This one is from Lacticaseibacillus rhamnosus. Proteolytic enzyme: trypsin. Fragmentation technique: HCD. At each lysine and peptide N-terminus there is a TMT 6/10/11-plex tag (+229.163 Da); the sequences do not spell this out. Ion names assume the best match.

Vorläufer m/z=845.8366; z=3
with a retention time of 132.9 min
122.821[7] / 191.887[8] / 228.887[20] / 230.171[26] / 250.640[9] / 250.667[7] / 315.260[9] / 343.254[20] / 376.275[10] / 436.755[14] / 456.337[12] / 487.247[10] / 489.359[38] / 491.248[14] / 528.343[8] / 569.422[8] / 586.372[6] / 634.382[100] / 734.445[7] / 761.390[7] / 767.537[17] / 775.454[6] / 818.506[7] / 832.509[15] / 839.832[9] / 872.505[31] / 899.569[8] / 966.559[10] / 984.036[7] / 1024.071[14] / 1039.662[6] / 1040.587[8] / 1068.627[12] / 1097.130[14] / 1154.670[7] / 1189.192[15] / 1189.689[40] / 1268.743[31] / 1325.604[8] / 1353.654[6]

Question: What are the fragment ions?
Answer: b10^2+ at 634.382, y2 at 489.359, y6 at 872.505, y10 at 1268.743, whole tag at 230.171, b1 at 343.254, b14^2+ at 832.509, b18^2+ at 1024.071, y6^2+ at 436.755, y19^2+ at 1097.130, b2 at 456.337, y8 at 1068.627, b17^2+ at 966.559, y1 at 376.275, precursor-H2O^3+ at 839.832, a1 at 315.260, b8^2+ at 528.343, y18^2+ at 1040.587, b3 at 569.422, b7 at 899.569, b12^2+ at 734.445, y17^2+ at 984.036, y5 at 775.454, y3-H2O at 586.372

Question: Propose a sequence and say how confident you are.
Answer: LILSSGVRPN[+0.9840]SLPVPGNDLK
Posterior probability: 99%
Other candidates: none close

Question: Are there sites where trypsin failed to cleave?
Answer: None were missed.

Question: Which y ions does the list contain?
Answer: y1, y2, y5, y6, y8, y10, y17, y18 and y19.